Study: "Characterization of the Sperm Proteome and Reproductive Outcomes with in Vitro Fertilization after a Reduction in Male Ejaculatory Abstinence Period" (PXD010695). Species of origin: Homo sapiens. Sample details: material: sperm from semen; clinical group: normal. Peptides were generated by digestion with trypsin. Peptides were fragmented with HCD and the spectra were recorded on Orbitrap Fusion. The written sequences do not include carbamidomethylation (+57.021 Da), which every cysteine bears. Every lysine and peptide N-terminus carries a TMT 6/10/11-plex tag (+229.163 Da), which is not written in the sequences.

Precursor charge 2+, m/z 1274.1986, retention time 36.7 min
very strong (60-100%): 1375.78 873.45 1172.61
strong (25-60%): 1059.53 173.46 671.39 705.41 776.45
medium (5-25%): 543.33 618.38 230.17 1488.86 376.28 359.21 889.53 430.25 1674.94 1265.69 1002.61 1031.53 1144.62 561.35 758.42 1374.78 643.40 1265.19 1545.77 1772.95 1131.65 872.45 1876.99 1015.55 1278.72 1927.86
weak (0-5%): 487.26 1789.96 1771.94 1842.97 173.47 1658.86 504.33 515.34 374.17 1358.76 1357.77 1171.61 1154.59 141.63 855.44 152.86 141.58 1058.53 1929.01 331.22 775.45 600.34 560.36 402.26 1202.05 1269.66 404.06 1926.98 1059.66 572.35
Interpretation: EALQSDWLPFELLASGGQK, probability 0.99
PTMs: only the fixed ones
Monoisotopic mass: 2546.3786 Da
Error: +1.6 ppm
Share of listed intensity explained: 88%
Organism: Homo sapiens
Measured neutral mass: 2546.383 Da
Residues the ladder does not order: none
Fragment assignments:
230.17	whole tag
331.22	a1
359.21	b1
374.17	internal-PFE
376.28	y1
402.26	a2
430.25	b2
487.26	internal-LPFE
504.33	y2
515.34	a3
543.33	b3
561.35	y3
600.34	internal-PFELL
618.38	y4
643.40	a4
671.39	b4
705.41	y5
758.42	b5
776.45	y6
855.44	b6-H2O
873.45	b6
889.53	y7
1002.61	y8
1031.53	a7
1059.53	b7
1131.65	y9
1144.62	a8
1172.61	b8
1265.19	prec-H2O 2+
1265.69	prec-NH3 2+
1269.66	b9
1278.72	y10
1357.77	y11-H2O
1358.76	y11-NH3
1375.78	y11
1488.86	y12
1545.77	b11
1658.86	b12
1674.94	y13
1771.94	b13
1772.95	y14-NH3
1789.96	y14
1842.97	b14
1876.99	y15